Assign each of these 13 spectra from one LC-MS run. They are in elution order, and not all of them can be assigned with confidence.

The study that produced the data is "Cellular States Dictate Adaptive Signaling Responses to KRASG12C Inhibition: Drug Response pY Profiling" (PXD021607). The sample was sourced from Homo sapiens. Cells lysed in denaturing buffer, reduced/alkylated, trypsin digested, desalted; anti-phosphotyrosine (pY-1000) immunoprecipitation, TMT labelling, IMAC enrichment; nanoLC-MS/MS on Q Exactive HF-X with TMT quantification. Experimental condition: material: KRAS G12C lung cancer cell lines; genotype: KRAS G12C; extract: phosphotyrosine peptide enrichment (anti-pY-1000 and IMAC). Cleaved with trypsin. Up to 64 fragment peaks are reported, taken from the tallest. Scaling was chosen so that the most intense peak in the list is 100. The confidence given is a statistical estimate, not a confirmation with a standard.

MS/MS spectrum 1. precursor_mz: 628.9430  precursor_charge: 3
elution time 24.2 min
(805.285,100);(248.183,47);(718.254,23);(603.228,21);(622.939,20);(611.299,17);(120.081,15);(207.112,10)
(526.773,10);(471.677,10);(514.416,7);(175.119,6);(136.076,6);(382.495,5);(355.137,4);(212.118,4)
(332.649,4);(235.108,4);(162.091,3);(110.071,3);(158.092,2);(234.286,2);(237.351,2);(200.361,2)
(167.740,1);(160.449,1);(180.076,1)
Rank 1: [TMT6plex]-FSYTSQHSDY[Phospho]GQR, probability 90%
Mass error: +1.5 ppm
Share of listed intensity explained: 62%
Species: Homo sapiens
Peak assignments: imm(H) 110.071; imm(F) 120.081; imm(Y) 136.076; y1-NH3 158.092; y1 175.119; y7(2+) 471.677; y4 603.228; precursor-H2O(3+) 622.939; y5 718.254; y6 805.285

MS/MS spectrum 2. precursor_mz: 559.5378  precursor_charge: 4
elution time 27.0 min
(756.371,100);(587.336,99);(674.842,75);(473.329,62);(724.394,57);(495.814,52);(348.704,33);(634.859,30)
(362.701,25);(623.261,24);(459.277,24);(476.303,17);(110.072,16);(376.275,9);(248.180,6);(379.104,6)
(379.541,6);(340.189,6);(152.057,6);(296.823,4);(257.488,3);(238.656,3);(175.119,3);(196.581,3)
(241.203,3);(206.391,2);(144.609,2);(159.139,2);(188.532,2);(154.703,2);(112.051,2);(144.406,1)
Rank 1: [TMT6plex]-TQQHY[Phospho]YDK[TMT6plex]C[Carbamidomethyl]PK[TMT6plex], probability 50% or [TMT6plex]-TQQHYY[Phospho]DK[TMT6plex]C[Carbamidomethyl]PK[TMT6plex], probability 45%
The site of the modification is ambiguous.
Species: Homo sapiens
Peak assignments for the first candidate: imm(H) 110.072; b4(2+) 362.701; y1 376.275; b2 459.277; y2 473.329; y4(2+) 495.814; b3 587.336; b7(2+) 623.261; y6(2+) 634.859; b4 724.394; y7(2+) 756.371

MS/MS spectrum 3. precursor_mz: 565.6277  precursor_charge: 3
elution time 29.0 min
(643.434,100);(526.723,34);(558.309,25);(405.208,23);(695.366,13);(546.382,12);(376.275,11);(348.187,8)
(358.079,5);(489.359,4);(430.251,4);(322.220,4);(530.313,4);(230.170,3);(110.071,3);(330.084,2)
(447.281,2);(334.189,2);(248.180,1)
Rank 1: [TMT6plex]-AEQHNY[Phospho]PGIK[TMT6plex], probability 99%
Mass error: +1.1 ppm
Share of listed intensity explained: 98%
Species: Homo sapiens
Peak assignments: imm(H) 110.071; intact tag 230.170; y4(2+) 322.220; internal NY[Phospho]-CO 330.084; b4(2+) 348.187; internal NY[Phospho] 358.079; y1 376.275; b5(2+) 405.208; b2 430.251; y2 489.359; b6(2+) 526.723; a3 530.313; y3 546.382; b3 558.309; y4 643.434; b4 695.366

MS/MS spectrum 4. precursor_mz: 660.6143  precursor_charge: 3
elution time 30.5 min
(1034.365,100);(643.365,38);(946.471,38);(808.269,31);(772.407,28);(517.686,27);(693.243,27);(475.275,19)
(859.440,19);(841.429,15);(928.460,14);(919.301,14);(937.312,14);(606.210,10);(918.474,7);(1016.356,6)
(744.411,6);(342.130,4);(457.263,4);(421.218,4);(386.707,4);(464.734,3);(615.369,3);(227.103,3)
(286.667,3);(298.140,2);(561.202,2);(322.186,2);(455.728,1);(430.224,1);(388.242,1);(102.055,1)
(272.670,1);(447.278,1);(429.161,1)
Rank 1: [TMT6plex]-ASSPAESSPEDSGY[Phospho]MR, probability 99%
Mass error: +1.4 ppm
Share of listed intensity explained: 96%
Species: Homo sapiens
Peak assignments: imm(E) 102.055; internal PE 227.103; internal PAE 298.140; internal PED 342.130; b2 388.242; internal SPED 429.161; a3 447.278; b3-H2O 457.263; b3 475.275; y8(2+) 517.686; y9(2+) 561.202; y4 606.210; a5 615.369; b5 643.365; y5 693.243; a6 744.411; b6 772.407; y6 808.269; b7-H2O 841.429; b7 859.440; a8 918.474; y7-H2O 919.301; b8-H2O 928.460; y7 937.312; b8 946.471; y8-H2O 1016.356; y8 1034.365

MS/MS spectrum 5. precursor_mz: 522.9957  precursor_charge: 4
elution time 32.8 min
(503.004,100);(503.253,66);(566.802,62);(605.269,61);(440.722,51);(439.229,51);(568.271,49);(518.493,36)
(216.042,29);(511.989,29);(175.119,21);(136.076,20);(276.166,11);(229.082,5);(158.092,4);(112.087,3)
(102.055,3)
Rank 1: [TMT6plex]-SREYDRLY[Phospho]EEYTR, probability 80% or [TMT6plex]-SREY[Phospho]DRLYEEYTR, probability 5%
The site of the modification is ambiguous.
Species: Homo sapiens
Peak assignments for the first candidate: imm(E) 102.055; imm(R-NH3) 112.087; imm(Y) 136.076; y1-NH3 158.092; y1 175.119; imm(Y(ph)) 216.042; y2 276.166; y3 439.229; b5(2+) 440.722; precursor-H2O(4+) 518.493; b7-NH3(2+) 566.802; y4 568.271; y8(2+) 605.269

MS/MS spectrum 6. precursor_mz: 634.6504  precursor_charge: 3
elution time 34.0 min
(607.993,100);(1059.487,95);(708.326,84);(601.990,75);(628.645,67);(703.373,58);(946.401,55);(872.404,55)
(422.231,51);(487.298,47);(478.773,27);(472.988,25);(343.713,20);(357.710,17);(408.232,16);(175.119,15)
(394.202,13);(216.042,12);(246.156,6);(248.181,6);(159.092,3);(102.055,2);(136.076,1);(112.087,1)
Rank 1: [TMT6plex]-ARQEELY[Phospho]SELQAR, probability 99%
Mass error: +2.5 ppm
Share of listed intensity explained: 72%
Species: Homo sapiens
Peak assignments: imm(E) 102.055; imm(R-NH3) 112.087; imm(Y) 136.076; y1 175.119; imm(Y(ph)) 216.042; y2 246.156; b4(2+) 357.710; b5(2+) 422.231; b6(2+) 478.773; y4 487.298; precursor-H3PO4(3+) 601.990; precursor-H2O(3+) 628.645; y6 703.373; b9(2+) 708.326; y7 946.401; y8 1059.487

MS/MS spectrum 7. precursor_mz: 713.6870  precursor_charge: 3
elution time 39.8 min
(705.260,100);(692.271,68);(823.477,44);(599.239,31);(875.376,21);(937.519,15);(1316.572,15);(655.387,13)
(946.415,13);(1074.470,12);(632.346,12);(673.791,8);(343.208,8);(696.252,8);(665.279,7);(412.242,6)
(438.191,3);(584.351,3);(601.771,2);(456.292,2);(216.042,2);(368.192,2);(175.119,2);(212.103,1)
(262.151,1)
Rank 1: [TMT6plex]-SVTDY[Phospho]AQQNPAAQIPAR, probability 99%
Mass error: +1.5 ppm
Share of listed intensity explained: 43%
Species: Homo sapiens
Peak assignments: y1 175.119; internal NP 212.103; imm(Y(ph)) 216.042; y3 343.208; internal PAAQ 368.192; y8(2+) 412.242; y4 456.292; y5 584.351; b4 632.346; y6 655.387; y8 823.477; b5 875.376; y9 937.519; b6 946.415; b7 1074.470; b9 1316.572

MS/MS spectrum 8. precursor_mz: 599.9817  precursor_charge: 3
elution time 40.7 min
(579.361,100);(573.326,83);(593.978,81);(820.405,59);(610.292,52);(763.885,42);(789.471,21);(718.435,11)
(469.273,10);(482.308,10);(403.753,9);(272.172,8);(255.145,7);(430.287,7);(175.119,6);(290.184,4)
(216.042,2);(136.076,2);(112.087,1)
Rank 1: [TMT6plex]-SLY[Phospho]TSMARPPLPR, probability 90%
Mass error: +1.2 ppm
Share of listed intensity explained: 72%
Species: Homo sapiens
Peak assignments: imm(R-NH3) 112.087; imm(Y) 136.076; y1 175.119; imm(Y(ph)) 216.042; y2-NH3 255.145; y2 272.172; y5(2+) 290.184; y7(2+) 403.753; b2 430.287; y8(2+) 469.273; y4 482.308; y5 579.361; precursor-H2O(3+) 593.978; b8(2+) 610.292; y6-NH3 718.435; b11(2+) 763.885; y7-NH3 789.471

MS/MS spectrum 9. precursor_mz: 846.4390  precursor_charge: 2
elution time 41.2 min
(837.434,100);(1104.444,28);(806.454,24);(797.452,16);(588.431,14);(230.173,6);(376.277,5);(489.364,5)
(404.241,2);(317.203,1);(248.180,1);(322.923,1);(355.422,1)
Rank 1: [TMT6plex]-SSGTSY[Phospho]PDVLK[TMT6plex], probability 90%
Mass error: +2.9 ppm
Share of listed intensity explained: 87%
Species: Bos taurus
Peak assignments: intact tag 230.173; b1 317.203; y1 376.277; b2 404.241; y2 489.364; y3 588.431; precursor-H3PO4(2+) 797.452; precursor-H2O(2+) 837.434; b8 1104.444

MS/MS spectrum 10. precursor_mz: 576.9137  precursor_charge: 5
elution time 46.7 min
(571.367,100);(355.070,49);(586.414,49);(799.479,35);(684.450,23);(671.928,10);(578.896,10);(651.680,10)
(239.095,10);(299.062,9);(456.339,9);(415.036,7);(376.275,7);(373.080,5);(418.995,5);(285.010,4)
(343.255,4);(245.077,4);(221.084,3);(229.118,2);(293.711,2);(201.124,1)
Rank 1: [TMT6plex]-LLDIDETEY[Phospho]HADGGK[TMT6plex]VPIK[TMT6plex], probability 70% or [TMT6plex]-LLDIDET[Phospho]EYHADGGK[TMT6plex]VPIK[TMT6plex], probability 25%
The site of the modification is ambiguous.
Species: Homo sapiens
Peak assignments for the first candidate: internal LD-CO 201.124; internal LD 229.118; internal DE 245.077; y3(2+) 293.711; b1 343.255; internal EY[Phospho]-H2O 355.070; internal EY[Phospho] 373.080; y1 376.275; b2 456.339; b3 571.367; y7(2+) 578.896; y3 586.414; y13(3+) 651.680; y9(2+) 671.928; b4 684.450; b5 799.479

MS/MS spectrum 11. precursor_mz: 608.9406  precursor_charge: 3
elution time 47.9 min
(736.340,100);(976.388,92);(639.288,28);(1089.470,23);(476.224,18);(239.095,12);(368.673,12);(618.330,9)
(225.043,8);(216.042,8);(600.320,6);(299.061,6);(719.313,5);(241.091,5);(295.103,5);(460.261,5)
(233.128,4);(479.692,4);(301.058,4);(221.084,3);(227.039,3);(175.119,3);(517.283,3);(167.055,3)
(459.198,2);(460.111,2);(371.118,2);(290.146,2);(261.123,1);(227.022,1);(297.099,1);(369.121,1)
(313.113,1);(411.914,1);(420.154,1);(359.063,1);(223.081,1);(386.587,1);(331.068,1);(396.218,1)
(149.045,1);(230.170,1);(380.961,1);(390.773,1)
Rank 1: [TMT6plex]-TEGTY[Phospho]DLPYWDR, probability 99%
Mass error: +1.6 ppm
Share of listed intensity explained: 82%
Species: Homo sapiens
Peak assignments: y1 175.119; imm(Y(ph)) 216.042; intact tag 230.170; internal PY-CO 233.128; internal PY 261.123; y2 290.146; internal Y[Phospho]D-CO 331.068; internal Y[Phospho]D 359.063; y5(2+) 368.673; y3-NH3 459.198; internal TY[Phospho]D 460.111; b2 460.261; y3 476.224; b3 517.283; b4-H2O 600.320; b4 618.330; y4 639.288; y5-NH3 719.313; y5 736.340; b6 976.388; b7 1089.470

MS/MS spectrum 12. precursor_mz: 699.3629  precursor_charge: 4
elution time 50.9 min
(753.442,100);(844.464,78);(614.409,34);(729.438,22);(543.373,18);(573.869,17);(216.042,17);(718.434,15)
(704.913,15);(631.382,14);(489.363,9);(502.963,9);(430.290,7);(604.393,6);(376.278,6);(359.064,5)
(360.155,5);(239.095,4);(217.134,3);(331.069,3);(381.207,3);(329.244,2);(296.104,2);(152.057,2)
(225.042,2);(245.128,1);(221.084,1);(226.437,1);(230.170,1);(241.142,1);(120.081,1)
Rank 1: [TMT6plex]-VTIADDY[Phospho]SDPFDAK[TMT6plex]NDLK[TMT6plex], probability 65% or [TMT6plex]-VTIADDYS[Phospho]DPFDAK[TMT6plex]NDLK[TMT6plex], probability 30%
The site of the modification is ambiguous.
Species: Homo sapiens
Peak assignments for the first candidate: imm(F) 120.081; imm(Y(ph)) 216.042; internal PF-CO 217.134; intact tag 230.170; internal PF 245.128; b1 329.244; internal Y[Phospho]S 331.069; internal DY[Phospho] 359.064; internal DPF 360.155; y1 376.278; b2 430.290; y2 489.363; b3 543.373; y6(2+) 573.869; y3 604.393; b4 614.409; y7(2+) 631.382; y8(2+) 704.913; y4 718.434; b5 729.438; y9(2+) 753.442; b6 844.464

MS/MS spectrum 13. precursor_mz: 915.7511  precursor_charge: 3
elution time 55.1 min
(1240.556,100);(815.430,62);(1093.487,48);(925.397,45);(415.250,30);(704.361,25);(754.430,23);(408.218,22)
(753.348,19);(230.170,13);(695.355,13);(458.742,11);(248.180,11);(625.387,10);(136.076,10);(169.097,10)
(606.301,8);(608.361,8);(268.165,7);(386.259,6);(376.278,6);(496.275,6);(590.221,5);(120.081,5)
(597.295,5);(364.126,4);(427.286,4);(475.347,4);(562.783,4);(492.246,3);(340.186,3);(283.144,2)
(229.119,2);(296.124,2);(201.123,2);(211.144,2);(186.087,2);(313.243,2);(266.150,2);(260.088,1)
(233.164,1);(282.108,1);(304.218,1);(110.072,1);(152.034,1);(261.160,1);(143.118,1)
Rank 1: [TMT6plex]-ESMC[Carbamidomethyl]STPAFPVSPET[Phospho]PY[Phospho]VK[TMT6plex], probability 50% or [TMT6plex]-ESMC[Carbamidomethyl]STPAFPVS[Phospho]PETPY[Phospho]VK[TMT6plex], probability 40%
The site of the modification is ambiguous.
Species: Homo sapiens
Peak assignments for the first candidate: imm(F) 120.081; imm(Y) 136.076; internal PA 169.097; intact tag 230.170; y1 376.278; y4(2+) 408.218; y2 475.347; y7-H3PO4(2+) 562.783; y8-H3PO4(2+) 606.301; y10-H3PO4(2+) 704.361; y10(2+) 753.348; y4 815.430; b6 925.397; b8 1093.487; b9 1240.556